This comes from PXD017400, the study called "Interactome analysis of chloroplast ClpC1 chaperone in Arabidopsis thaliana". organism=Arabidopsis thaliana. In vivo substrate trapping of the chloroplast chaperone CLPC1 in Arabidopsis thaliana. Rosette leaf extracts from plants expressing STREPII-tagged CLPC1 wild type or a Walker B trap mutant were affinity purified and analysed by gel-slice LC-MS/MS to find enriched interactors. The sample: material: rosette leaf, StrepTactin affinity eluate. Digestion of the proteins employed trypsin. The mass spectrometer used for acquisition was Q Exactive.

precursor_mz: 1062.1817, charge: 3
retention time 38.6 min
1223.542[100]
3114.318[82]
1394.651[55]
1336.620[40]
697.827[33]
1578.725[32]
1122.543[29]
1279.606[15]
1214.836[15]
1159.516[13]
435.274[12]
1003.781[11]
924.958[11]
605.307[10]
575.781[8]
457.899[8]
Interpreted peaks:
y3+: 435.274
y10+: 1223.542
y11+: 1336.620
y13+: 1578.725
b12+: 1279.606
b13+: 1394.651
b13++: 697.827
b17++: 924.958
b21-NH3++: 1122.543
Candidate sequences: {"NASPDPLRDIAEDIVNQINANNMEDIFR": "60%"}